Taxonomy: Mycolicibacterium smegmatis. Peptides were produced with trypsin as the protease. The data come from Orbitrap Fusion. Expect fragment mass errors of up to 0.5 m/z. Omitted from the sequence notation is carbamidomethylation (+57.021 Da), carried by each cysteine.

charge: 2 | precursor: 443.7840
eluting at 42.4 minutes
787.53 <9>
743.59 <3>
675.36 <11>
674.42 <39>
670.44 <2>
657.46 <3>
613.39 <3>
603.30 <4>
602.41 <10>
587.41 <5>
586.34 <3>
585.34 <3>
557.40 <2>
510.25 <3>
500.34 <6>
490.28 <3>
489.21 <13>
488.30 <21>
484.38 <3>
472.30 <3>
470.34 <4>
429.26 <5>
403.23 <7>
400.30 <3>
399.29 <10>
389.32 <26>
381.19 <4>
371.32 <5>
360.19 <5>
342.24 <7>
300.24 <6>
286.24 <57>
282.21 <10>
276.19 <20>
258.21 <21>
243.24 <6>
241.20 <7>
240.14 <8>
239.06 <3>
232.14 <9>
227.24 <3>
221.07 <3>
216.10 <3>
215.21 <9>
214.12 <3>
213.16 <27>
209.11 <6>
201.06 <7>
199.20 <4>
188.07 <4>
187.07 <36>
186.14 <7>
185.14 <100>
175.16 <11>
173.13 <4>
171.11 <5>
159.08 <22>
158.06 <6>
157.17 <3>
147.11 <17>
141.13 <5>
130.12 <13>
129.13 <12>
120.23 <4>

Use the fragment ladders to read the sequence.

The 2+ precursor at m/z 443.7840 corresponds to a neutral mass of 885.553 Da.

y series, read from the C-terminus, beginning at water plus a proton (19.018):
y1 147.11: +128.09 = K/Q
y2 276.19: +129.08 = E
y3 389.32: +113.13 = L/I
y4 488.30: +98.98 = V
y5 587.41: +99.11 = V
y6 674.42: +87.01 = S
y7 787.53: +113.11 = L/I
Whole peptide (MH+) minus the last y ion: 99.03 = V

b ladder (N-terminus first), start = proton (1.007):
b2 213.16: +212.15 = a gap that could be D + P, or L/I + V
b3 300.24: +87.08 = S
b4 399.29: +99.05 = V

Peptide matched to the spectrum: VISVVLEK, computed mass 885.554 Da. Note that the steps do not separate L from I or K from Q.

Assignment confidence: 99%
Fragment ions: y1-H2O 129.13, y1-NH3 130.12, y1 147.11, a2 185.14, b2 213.16, y2-H2O 258.21, y2 276.19, b3-H2O 282.21, b3 300.24, b4-H2O 381.19, y3 389.32, b4 399.29, b4 13C 400.30, y4 488.30, y5 587.41, y6-NH3 657.46, y6 674.42, y6 13C 675.36, y7 787.53